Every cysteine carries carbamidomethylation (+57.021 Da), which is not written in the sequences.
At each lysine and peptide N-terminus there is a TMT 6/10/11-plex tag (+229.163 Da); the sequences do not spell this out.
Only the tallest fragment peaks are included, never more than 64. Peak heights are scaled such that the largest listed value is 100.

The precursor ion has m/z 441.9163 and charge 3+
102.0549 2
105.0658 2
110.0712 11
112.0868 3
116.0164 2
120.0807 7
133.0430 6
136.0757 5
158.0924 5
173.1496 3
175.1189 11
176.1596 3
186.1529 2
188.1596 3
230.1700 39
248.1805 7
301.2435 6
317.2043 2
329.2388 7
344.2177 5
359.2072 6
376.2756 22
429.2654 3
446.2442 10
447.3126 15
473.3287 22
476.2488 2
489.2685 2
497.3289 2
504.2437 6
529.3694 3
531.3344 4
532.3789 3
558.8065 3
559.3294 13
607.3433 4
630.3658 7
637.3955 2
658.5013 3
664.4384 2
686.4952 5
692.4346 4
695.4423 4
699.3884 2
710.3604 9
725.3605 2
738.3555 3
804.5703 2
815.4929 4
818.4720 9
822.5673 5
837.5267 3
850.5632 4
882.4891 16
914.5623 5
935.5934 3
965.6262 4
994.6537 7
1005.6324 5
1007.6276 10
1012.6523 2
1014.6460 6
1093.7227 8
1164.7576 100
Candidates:
1. ESLASCAK (99%)
PTMs: only the fixed ones
Precursor error: +0.1 ppm
Protein match: A-kinase anchor protein 13 (AKAP13, Q12802)
Taxon: Homo sapiens
Annotated peaks: 230.17 tag ion | 376.28 y1 | 447.31 y2 | 559.33 b3 | 446.24 b2 | 630.37 b4 | 133.04 immonium C(cam) | 531.33 a3 | 607.34 y3 | 102.05 immonium E | 699.39 b5-18

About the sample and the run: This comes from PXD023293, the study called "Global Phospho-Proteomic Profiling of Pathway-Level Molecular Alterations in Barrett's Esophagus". The sample is from Homo sapiens. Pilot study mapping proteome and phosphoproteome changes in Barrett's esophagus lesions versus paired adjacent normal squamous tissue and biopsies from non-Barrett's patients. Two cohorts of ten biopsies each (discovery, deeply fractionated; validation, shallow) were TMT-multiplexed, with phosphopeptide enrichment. Digestion of the proteins employed trypsin. Tandem mass spectra were obtained on Q Exactive HF-X. Fragment m/z values are singly charged equivalents where a charge could be assigned, and as recorded otherwise.